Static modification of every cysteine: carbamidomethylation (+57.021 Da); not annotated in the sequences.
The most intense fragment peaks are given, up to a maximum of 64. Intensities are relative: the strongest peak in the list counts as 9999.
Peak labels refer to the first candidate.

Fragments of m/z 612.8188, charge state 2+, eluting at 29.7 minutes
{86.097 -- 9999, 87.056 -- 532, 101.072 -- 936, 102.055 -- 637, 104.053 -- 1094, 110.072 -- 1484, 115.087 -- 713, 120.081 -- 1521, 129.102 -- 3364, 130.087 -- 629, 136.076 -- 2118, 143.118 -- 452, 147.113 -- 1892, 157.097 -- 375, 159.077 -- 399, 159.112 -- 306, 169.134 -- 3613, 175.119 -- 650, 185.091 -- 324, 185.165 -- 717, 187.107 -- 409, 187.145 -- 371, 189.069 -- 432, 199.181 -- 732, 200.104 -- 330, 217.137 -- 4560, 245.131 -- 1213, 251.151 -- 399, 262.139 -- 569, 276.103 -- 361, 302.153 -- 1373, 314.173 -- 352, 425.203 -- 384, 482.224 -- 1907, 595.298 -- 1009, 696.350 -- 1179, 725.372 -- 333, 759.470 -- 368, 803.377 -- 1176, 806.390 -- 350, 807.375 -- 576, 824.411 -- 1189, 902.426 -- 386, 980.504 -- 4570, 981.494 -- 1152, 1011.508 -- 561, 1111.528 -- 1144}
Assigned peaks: 86.097 imm(L/I), 101.072 imm(Q), 104.053 imm(M), 129.102 y1-H2O, 130.087 y1-NH3, 136.076 imm(Y), 147.113 y1, 157.097 int(GV), 189.069 int(MG), 217.137 a2, 245.131 b2, 262.139 y2, 302.153 b3, 425.203 y3, 482.224 y4, 696.350 y6, 824.411 y7, 980.504 y9
Peptide: IMGVQTIGYDK (confidence 0.99)
Modifications: none | Chemical formula: C54H89N13O17S | Theoretical neutral mass: 1223.6220 Da | Error: +0.8 ppm | Share of listed intensity explained: 64% | Cleavages seen: 8 of 10 | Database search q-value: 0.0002 | From protein: Aminotransferase (ANACAC_01902, B0MEA7) | Species: Anaerostipes caccae | Stretches of unproven order: I1-M2, T6-I7

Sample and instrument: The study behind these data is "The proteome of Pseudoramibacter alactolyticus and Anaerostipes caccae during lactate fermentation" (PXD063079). The study's record names Anaerostipes caccae and Pseudoramibacter alactolyticus. Sample details: material: cells; time: mid-exponential phase. Enzyme: trypsin. Tandem mass spectra were obtained on Q Exactive by means of HCD fragmentation.